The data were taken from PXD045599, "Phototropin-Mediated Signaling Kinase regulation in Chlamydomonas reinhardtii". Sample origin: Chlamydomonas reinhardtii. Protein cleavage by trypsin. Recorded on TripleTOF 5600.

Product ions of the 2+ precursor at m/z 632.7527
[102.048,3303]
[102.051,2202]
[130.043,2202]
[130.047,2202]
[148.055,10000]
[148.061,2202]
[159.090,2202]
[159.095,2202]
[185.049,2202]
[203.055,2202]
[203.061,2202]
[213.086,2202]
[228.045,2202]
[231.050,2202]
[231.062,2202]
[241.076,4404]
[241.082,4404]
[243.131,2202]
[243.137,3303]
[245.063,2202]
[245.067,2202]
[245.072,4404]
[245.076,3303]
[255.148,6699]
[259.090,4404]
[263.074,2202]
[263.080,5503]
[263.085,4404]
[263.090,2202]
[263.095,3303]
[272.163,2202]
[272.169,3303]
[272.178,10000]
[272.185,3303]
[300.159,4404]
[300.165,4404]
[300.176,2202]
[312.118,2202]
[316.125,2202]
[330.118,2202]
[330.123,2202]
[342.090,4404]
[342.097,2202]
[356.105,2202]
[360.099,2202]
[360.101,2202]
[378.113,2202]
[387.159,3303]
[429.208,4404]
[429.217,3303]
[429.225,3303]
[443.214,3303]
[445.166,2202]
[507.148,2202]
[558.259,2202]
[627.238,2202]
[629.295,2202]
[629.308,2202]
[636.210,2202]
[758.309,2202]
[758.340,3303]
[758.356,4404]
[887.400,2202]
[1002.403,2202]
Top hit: WLEEAEEDDE
Certainty: high
PTMs: none | Formula: C53H73N11O25 | Calculated monoisotopic mass: 1263.4779 Da | Matched intensity: 26% | Backbone bonds with an ion: 8 of 9 | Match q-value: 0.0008 | Species: Chlamydomonas reinhardtii | Observed mass: 1263.491 Da | Residues the ladder does not order: W1-L2
Identified fragments: 148.06: y(1); 263.09: y(2); 378.11: y(3); 507.15: y(4); 636.21: y(5); 300.18: b(2); 429.22: b(3); 558.26: b(4); 629.30: b(5); 758.34: b(6); 887.40: b(7); 1002.40: b(8); 245.08: y(2)-18; 360.10: y(3)-18; 272.18: a(2); 443.21: LEEA internal; 159.09: imm(W)